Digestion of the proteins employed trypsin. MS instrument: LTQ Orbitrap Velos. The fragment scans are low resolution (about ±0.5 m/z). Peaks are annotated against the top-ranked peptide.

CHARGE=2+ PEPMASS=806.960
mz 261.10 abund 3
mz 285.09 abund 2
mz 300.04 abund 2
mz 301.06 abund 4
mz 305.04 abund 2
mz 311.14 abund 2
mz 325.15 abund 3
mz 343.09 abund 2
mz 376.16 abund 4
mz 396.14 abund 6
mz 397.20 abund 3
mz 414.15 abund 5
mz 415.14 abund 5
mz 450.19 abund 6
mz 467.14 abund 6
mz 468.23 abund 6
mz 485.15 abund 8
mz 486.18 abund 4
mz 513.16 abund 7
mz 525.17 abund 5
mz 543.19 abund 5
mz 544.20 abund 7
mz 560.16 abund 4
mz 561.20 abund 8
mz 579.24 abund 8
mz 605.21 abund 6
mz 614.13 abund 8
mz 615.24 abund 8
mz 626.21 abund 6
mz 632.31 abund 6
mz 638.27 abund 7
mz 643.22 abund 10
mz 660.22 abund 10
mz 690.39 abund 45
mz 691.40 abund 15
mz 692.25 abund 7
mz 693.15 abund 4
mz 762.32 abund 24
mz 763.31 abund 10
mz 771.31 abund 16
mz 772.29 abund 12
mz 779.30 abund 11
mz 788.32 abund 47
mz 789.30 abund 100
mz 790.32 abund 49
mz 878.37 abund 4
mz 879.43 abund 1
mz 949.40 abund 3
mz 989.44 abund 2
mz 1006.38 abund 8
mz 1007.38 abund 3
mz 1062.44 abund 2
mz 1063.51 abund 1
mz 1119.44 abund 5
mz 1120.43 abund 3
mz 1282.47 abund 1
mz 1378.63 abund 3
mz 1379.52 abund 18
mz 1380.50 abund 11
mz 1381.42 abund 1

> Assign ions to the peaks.
779.30 = y8 | 878.37 = y9 | 1006.38 = y10 | 1379.52 = y13 | 690.39 = y13 2+ | 949.40 = b8 | 1062.44 = b9 | 762.32 = y8-NH3 | 989.44 = y10-NH3 | 579.24 = a5 | 763.31 = y8-NH3 13C | 879.43 = y9 13C | 1007.38 = y10 13C | 1063.51 = b9 13C | 1380.50 = y13 13C

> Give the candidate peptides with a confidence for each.
TK[Label:2H(4)]PYIQVDIGGGQTK[Label:2H(4)] [near certain]

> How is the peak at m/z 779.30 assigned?
Peak at m/z 779.30, assigned y8: the last 8 residues (DIGGGQTK), charge 1+.

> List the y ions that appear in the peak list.
y8, y9, y10 and y13.

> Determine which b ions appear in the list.
b8 and b9.